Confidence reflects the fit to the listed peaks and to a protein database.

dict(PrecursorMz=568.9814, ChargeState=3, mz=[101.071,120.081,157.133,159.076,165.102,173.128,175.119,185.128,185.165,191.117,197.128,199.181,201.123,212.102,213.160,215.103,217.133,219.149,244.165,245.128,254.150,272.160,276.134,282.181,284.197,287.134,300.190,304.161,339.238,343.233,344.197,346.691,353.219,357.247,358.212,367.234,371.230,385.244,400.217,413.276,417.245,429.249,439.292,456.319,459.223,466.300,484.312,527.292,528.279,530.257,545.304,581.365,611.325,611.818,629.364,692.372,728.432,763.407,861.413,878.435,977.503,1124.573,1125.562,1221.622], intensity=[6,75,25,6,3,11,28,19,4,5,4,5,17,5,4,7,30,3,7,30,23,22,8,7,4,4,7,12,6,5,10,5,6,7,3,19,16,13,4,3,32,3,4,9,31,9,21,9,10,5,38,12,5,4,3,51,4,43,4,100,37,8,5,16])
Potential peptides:
1. LASLVPFVDAFQLER (prob. 99%)
Molecular formula: C80H125N19O22
Calculated mass: 1703.9247 Da
Precursor mass error: -1.3 ppm
Bonds covered: 13 of 14
Observed mass: 1703.922 Da
Peak labels:
* 878.435 = y7
* 120.081 = imm. F
* 692.372 = y5
* 763.407 = y6
* 545.304 = y4
* 977.503 = y8
* 417.245 = y3
* 459.223 = internal-PFVD
* 245.128 = internal-PF
* 217.133 = internal-PF-CO
* 175.119 = y1
* 157.133 = a2
* 254.150 = b3-H2O
* 272.160 = b3
* 484.312 = b5
* 367.234 = b4-H2O
* 185.128 = b2
* 201.123 = internal-SL
* 1221.622 = y10
* 371.230 = internal-ASLV
* 385.244 = b4
* 581.365 = b6
* 304.161 = y2
* 173.128 = internal-SL-CO
* 344.197 = internal-VPF
* 528.279 = y4-NH3
* 527.292 = y4-H2O
* 466.300 = b5-H2O
* 456.319 = a5
* 1124.573 = y9
* 276.134 = internal-FQ
* 357.247 = a4
* 244.165 = a3
* 282.181 = internal-SLV-H2O
* 300.190 = internal-SLV
* 215.103 = internal-VD
* 159.076 = internal-AS
* 101.071 = imm. Q
* 530.257 = internal-PFVDA
* 346.691 = y5(2+)
* 213.160 = internal-LV
* 287.134 = y2-NH3
* 197.128 = internal-VP
* 185.165 = internal-LV-CO
* 861.413 = y7-NH3
* 400.217 = y3-NH3
* 728.432 = b7

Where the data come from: The sample material stems from Danio rerio. The study tests how loss of Opa1, the gene behind autosomal optic atrophy, affects mitochondrial proteins in vivo, using zebrafish opa1 crispant larvae. Heads of opa1 crispant and buffer-injected control larvae at about 123 hours post fertilisation were compared by label-free proteomics. Conditions of this sample: material: larval heads. Protease: trypsin. Spectrometer: Q Exactive. Multiply charged fragments may be listed at their singly charged m/z, since the data were charge-deconvoluted.